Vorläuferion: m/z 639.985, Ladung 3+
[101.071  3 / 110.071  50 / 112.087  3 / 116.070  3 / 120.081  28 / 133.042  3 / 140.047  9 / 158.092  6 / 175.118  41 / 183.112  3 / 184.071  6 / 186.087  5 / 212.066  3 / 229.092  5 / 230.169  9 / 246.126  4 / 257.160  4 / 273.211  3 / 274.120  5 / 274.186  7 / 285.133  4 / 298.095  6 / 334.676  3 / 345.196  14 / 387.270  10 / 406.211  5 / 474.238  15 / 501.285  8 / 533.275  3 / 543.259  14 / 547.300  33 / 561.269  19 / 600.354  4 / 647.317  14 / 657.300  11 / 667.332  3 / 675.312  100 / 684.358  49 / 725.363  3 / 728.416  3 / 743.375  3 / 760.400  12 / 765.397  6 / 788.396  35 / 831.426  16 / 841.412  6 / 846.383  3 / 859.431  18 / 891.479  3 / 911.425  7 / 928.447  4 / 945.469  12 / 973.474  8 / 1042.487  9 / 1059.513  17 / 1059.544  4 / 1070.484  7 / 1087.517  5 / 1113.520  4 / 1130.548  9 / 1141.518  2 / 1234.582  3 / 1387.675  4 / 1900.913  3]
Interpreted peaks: 110.071 (immonium H); 112.087 (immonium R-NH3); 120.081 (immonium F); 133.042 (immonium C(cam)); 158.092 (y1-NH3); 175.118 (y1); 186.087 (internal-AN); 229.092 (internal-NN); 230.169 (whole tag); 246.126 (internal-C[Carbamidomethyl]L-CO); 257.160 (y2-NH3); 274.120 (internal-C[Carbamidomethyl]L); 274.186 (y2); 285.133 (internal-FH); 298.095 (internal-HC[Carbamidomethyl]); 345.196 (b1); 387.270 (y3); 474.238 (b2); 533.275 (a3); 543.259 (b3-H2O); 547.300 (y4); 561.269 (b3); 647.317 (a4); 657.300 (b4-H2O); 667.332 (y5-NH3); 675.312 (b4); 684.358 (y5); 760.400 (a5); 788.396 (b5); 831.426 (y6); 859.431 (b6); 928.447 (y7-NH3); 945.469 (y7); 973.474 (b7); 1042.487 (y8-NH3); 1059.513 (y8); 1070.484 (b8-NH3); 1087.517 (b8); 1113.520 (y9-NH3); 1130.548 (y9); 1234.582 (b9)
Likeliest peptide: [TMT6plex]-DESNLANNFHC[Carbamidomethyl]LVR, probability 0.99
Modified residues: a TMT 6/10/11-plex tag on the N-terminus and carbamidomethylation on C11
Cleavages seen: 13 of 13
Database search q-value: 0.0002
Source protein: Uncharacterized protein (NEMVEDRAFT_v1g233699, A7SXL2)
Position in protein: 197-210
Taxon: Nematostella vectensis
Residues the ladder does not order: none

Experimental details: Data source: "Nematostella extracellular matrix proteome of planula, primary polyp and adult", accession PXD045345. This one is from Nematostella vectensis. The sample: material: decellularized mesoglea (extracellular matrix). The peptides result from digestion with trypsin. MS instrument: Q Exactive.